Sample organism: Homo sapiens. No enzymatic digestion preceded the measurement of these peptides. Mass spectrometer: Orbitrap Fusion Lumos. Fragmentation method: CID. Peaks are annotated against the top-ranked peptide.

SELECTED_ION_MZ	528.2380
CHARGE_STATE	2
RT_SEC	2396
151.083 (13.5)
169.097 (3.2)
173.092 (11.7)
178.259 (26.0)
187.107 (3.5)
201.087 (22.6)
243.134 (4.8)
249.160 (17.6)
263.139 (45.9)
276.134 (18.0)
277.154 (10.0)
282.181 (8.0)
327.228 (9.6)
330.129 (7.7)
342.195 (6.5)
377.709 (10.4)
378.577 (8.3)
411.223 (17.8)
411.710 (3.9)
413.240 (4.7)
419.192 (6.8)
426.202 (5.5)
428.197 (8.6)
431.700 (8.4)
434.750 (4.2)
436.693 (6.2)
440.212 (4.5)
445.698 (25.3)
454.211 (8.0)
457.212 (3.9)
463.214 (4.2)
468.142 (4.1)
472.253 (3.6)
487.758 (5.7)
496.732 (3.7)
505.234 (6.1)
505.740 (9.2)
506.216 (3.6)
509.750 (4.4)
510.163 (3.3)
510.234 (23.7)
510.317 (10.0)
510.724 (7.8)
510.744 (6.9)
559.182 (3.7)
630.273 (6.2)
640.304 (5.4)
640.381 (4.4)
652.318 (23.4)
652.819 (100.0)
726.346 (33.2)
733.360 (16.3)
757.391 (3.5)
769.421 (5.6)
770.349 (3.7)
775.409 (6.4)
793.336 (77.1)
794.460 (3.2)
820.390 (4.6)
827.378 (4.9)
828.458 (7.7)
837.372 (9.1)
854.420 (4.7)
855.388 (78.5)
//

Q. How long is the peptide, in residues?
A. 9 amino acid residues.

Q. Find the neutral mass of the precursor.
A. The neutral mass is 1054.461 Da, from (m/z − 1.00728) × 2.

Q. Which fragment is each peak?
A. 173.092 -> a2; 201.087 -> b2; 263.139 -> y2; 330.129 -> b3; 419.192 -> y7-H2O++; 426.202 -> y3; 428.197 -> y7++; 436.693 -> b8-H2O++; 445.698 -> b8++; 630.273 -> b6; 726.346 -> y6; 793.336 -> b7; 837.372 -> y7-H2O; 855.388 -> y7

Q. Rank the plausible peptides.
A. AEEGKDYPF, probability 99%